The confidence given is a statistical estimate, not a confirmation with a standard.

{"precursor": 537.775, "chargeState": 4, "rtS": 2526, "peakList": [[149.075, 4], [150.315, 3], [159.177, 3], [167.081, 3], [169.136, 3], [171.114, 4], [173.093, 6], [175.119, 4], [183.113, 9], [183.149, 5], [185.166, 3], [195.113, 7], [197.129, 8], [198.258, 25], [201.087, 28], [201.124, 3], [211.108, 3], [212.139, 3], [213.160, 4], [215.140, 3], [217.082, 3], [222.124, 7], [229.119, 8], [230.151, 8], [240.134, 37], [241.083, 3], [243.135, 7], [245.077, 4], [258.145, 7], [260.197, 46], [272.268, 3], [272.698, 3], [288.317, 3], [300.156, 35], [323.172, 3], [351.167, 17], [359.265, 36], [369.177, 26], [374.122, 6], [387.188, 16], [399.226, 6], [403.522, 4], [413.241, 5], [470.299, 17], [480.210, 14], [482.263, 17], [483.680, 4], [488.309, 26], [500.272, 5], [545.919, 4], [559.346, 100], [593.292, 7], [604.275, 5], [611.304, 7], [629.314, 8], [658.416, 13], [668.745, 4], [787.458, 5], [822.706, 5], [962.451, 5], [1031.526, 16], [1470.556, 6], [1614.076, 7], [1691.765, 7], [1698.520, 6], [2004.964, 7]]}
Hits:
1) EKELEMQTKDEEVAEVLK (99%)
Molecular formula: C91H154N22O35S
Matched intensity: 72%
Backbone bonds with an ion: 11 of 17
Observed mass: 2147.071 Da
Stretches of unproven order: E1-K2, M6-K9, D10-E11, L17-K18
Peak labels: 171.114 is internal VA | 173.093 is internal AE-28 | 185.166 is internal VL-28 | 201.087 is internal AE | 201.124 is internal EV-28 | 211.108 is internal EV-18 | 213.160 is internal VL | 215.140 is internal EL-28 | 217.082 is internal DE-28 | 229.119 is internal EV | 230.151 is a(2) | 240.134 is b(2)-18 | 243.135 is internal EL | 245.077 is internal DE | 258.145 is b(2) | 260.197 is y(2) | 300.156 is internal EVA | 359.265 is y(3) | 369.177 is b(3)-18 | 374.122 is internal DEE | 387.188 is b(3) | 399.226 is internal VAEV | 413.241 is internal AEVL | 470.299 is y(4)-18 | 482.263 is b(4)-18 | 488.309 is y(4) | 500.272 is b(4) | 559.346 is y(5) | 611.304 is b(5)-18 | 629.314 is b(5) | 658.416 is y(6) | 787.458 is y(7) | 1031.526 is y(9)

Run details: The biological material was derived from Schistosoma mansoni. Sample conditions: material: esophageal fragment; time: adult, 45 days after mouse infection. The protein sample was treated with trypsin for digestion.